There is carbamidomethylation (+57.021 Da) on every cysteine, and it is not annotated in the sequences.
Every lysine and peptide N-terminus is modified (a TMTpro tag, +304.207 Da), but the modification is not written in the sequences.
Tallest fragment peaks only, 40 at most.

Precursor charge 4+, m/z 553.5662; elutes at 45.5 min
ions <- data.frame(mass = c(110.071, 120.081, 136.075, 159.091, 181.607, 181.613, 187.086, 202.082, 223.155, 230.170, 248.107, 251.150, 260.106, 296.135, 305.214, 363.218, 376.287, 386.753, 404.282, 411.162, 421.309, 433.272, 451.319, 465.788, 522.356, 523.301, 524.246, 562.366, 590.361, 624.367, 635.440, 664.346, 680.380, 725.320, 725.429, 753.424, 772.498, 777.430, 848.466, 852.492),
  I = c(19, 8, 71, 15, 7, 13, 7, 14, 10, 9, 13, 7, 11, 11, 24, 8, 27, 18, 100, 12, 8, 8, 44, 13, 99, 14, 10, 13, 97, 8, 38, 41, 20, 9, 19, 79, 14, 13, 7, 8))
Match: VWYVSNIDGTHIAK (confidence 99%)
Modified residues: only the fixed ones | Calculated mass: 2210.2345 Da | Explained intensity: 81% | Backbone bonds with an ion: 10 of 13 | Protein: Glucose-6-phosphate isomerase (GPI, P06744) | Protein positions: 181-194 | Neutral mass: 2210.236 Da | Residues whose order the peaks leave open: S5-I7, G9-T10
Labelled peaks: {"immonium H": 110.071, "immonium Y": 136.075, "immonium W": 159.091, "int(SN)": 202.082, "int(HI-CO)": 223.155, "int(HI)": 251.150, "int(GTH)": 296.135, "cleaved tag": 305.214, "a_1": 376.287, "y_4++": 386.753, "b_1": 404.282, "int(DGTH)": 411.162, "y_1": 451.319, "y_6++": 465.788, "y_2": 522.356, "y_7++": 523.301, "a_2": 562.366, "b_2": 590.361, "y_3": 635.440, "y_10++": 680.380, "a_3": 725.429, "b_3": 753.424, "y_4": 772.498, "b_4": 852.492}

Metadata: Derived from Homo sapiens. Urea lysis, reduction and alkylation, chloroform-methanol precipitation, LysC/trypsin digestion, TMT labelling, basic pH reversed-phase fractionation (96 concatenated to 24, 12 analysed), LC-MS/MS on Orbitrap Eclipse. The sample: material: Merkel cell carcinoma cells. The proteins were cleaved with trypsin. Spectra were acquired by HCD fragmentation; the instrument was Orbitrap Eclipse.